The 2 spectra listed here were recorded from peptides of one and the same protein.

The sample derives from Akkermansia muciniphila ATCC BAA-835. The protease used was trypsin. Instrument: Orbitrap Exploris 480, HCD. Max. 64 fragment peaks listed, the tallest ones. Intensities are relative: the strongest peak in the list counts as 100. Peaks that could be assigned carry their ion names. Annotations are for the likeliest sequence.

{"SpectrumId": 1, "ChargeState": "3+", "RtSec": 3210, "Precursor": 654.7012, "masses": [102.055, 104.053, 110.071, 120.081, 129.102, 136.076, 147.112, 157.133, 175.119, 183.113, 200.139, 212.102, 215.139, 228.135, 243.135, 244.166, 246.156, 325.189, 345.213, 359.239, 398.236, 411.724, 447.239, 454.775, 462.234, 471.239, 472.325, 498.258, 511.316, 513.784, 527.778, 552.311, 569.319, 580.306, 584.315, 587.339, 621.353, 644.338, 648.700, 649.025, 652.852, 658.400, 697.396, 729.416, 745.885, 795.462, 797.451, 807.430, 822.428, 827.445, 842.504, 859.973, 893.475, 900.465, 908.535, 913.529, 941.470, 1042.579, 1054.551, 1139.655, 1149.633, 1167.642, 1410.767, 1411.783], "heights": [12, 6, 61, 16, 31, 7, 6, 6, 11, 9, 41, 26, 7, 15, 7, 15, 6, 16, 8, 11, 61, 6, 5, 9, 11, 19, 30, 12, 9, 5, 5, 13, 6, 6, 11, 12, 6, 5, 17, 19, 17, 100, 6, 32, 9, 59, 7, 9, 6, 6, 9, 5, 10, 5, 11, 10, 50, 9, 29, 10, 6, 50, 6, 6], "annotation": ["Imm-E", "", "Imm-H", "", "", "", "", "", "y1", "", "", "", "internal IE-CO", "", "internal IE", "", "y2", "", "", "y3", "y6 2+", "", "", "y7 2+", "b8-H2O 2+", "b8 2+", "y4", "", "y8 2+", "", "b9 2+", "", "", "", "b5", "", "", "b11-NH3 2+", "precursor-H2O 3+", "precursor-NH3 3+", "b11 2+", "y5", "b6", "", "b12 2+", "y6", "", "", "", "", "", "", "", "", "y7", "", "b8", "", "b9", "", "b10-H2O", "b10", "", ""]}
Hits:
#1 QERVAIEDLLHWLIAR, very strong
Further peaks fit a co-eluting peptide: NLPNIPGTIEALAALETPK/3 at m/z 654.71, with y1 147.112; b2 228.135; y2 244.166; b3 325.189; y3 345.213; b5 552.311; y5 587.339; y7 729.416; y9 913.529; y10 1042.579

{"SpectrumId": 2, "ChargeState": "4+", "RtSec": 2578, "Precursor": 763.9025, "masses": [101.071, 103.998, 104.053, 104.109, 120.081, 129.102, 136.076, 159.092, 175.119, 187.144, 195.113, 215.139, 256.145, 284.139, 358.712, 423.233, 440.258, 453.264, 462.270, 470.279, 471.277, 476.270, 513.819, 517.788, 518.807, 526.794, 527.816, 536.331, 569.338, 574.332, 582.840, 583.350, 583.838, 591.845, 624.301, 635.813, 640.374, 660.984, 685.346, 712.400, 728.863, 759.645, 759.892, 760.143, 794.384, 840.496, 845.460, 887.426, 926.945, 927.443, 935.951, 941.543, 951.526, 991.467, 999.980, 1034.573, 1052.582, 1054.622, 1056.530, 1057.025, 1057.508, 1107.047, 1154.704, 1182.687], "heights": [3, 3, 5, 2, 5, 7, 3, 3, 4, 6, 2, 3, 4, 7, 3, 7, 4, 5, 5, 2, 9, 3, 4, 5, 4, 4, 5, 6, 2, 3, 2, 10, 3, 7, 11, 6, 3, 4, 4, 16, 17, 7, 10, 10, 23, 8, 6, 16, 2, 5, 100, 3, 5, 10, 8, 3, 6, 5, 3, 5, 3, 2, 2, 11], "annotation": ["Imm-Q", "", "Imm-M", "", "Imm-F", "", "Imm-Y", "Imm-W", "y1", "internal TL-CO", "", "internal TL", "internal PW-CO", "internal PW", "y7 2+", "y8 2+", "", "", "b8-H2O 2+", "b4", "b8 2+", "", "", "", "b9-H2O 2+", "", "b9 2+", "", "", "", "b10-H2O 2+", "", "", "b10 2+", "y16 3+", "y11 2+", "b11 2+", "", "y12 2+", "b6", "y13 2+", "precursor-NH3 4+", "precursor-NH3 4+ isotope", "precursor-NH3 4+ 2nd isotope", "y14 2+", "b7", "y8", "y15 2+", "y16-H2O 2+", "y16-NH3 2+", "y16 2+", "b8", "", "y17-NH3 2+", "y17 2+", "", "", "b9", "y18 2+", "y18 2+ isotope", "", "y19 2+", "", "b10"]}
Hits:
#1 IAREIEKTLQPWMSVFYDETGAVGRR, very strong

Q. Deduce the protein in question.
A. glycine--tRNA ligase (Amuc_1774, B2UMN6).

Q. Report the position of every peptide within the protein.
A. IAREIEKTLQPWMSVFYDETGAVGRR (442-467), QERVAIEDLLHWLIAR (508-523).

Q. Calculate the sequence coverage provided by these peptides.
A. In residues: 42 of 525, or 8%.